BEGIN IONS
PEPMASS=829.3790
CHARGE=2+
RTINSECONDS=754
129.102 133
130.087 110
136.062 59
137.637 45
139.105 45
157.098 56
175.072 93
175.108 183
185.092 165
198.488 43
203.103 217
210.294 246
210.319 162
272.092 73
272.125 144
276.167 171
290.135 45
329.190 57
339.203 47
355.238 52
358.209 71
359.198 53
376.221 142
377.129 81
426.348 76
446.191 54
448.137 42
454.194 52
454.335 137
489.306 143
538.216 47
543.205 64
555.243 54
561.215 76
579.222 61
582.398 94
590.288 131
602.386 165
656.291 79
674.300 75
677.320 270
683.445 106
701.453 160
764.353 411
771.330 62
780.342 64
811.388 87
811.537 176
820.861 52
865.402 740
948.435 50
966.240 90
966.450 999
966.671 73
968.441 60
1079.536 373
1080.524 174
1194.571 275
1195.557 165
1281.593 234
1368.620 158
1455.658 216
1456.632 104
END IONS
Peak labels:
329.19  y(3) +GPR
590.29  y(6) +SSS
677.32  y(7) +S
764.35  y(8) +S
865.40  y(9) +T
966.45  y(10) +T
1079.54  y(11) +L
1194.57  y(12) +D
1281.59  y(13) +S
1368.62  y(14) +S
1455.66  y(15) +S
203.10  b(2) +TT
290.14  b(3) +S
579.22  b(6) +SSD
948.44  y(10)-H2O
185.09  b(2)-H2O
272.13  b(3)-H2O
446.19  b(5)-H2O
561.22  b(6)-H2O
674.30  b(7)-H2O
175.11  a(2)
820.86  precursor-NH3(2+)
175.07  internal-SS
377.13  internal-SSSD
Rank 1: TTSSSDLTTSSSSSGPR [confident]
Modifications: none
Precursor error: -0.2 ppm
Matched intensity: 58%
Cleavages seen: 11 of 16
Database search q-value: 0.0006
Species: Homo sapiens
Neutral mass: 1656.743 Da

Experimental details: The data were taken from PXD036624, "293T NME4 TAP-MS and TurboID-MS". Organism(s): Homo sapiens. Conditions of this sample: strain: HEK293T; material: cells; treatment: bait: NME4. Peptides were generated by digestion with trypsin. Fragmentation: HCD; instrument: Q Exactive HF.